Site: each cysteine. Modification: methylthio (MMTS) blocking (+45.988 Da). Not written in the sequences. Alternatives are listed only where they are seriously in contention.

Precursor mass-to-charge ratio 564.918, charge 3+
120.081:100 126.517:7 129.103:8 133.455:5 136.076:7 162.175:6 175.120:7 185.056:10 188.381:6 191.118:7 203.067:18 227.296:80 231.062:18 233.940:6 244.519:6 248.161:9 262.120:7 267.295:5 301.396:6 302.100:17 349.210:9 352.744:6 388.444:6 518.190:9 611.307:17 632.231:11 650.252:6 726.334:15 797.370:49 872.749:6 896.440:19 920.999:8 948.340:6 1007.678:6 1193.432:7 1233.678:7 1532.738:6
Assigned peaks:
248.16,y(2)
349.21,y(3)
611.31,y(5)
726.33,y(6)
797.37,y(7)
896.44,y(8)
231.06,b(2)
302.10,b(3)
129.10,y(1)-18
632.23,b(6)-18
203.07,a(2)
262.12,internal-FN
120.08,immonium F
Call: DDAFNSFVADFDTTK (confidence 99%)
Mods: none; Calculated mass: 1691.7315 Da; Matched intensity: 56%; Bond coverage: 8 of 14

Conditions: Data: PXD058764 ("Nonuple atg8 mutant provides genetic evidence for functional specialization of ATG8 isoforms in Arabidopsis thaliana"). The biological material was derived from Arabidopsis thaliana. Seedlings in ½ MS or nitrogen-free ½ MS overnight, 50 µM biotin 1 h; streptavidin pull-down, on-bead trypsin digestion; nanoLC C18 120 min gradient, Orbitrap Exploris 480 DDA with FAIMS (CV −45/−60/−75 V). Recorded for this sample: strain: Col-0; material: seedlings, 7-day-old; extract: streptavidin pull-down of biotinylated proteins, on-bead trypsin digest. Digestion of the proteins employed trypsin. The instrument in this experiment was Orbitrap Exploris 480; ions were fragmented by HCD.